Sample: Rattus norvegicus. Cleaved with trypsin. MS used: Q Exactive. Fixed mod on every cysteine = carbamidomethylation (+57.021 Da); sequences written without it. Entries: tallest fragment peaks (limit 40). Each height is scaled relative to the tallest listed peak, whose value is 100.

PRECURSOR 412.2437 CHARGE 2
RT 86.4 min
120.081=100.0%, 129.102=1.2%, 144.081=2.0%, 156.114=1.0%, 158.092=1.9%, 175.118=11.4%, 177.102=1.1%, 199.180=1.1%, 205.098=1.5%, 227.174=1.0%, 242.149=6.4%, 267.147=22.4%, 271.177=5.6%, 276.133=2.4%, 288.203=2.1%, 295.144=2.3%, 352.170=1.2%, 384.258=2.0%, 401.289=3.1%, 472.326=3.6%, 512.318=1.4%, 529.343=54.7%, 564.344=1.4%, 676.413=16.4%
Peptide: FFGALLR [0.99]
Precursor mass error: -2.9 ppm
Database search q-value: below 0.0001
Residues whose order the peaks leave open: none
What each peak is:
120.081=100.0% "immonium F", 129.102=1.2% "?", 144.081=2.0% "?", 156.114=1.0% "?", 158.092=1.9% "y1-17", 175.118=11.4% "y1", 177.102=1.1% "int(FG-28)", 199.180=1.1% "int(LL-28)", 205.098=1.5% "int(FG)", 227.174=1.0% "int(LL)", 242.149=6.4% "int(GAL)", 267.147=22.4% "a2", 271.177=5.6% "y2-17", 276.133=2.4% "int(FGA)", 288.203=2.1% "y2", 295.144=2.3% "b2", 352.170=1.2% "b3", 384.258=2.0% "y3-17", 401.289=3.1% "y3", 472.326=3.6% "y4", 512.318=1.4% "y5-17", 529.343=54.7% "y5", 564.344=1.4% "?", 676.413=16.4% "y6"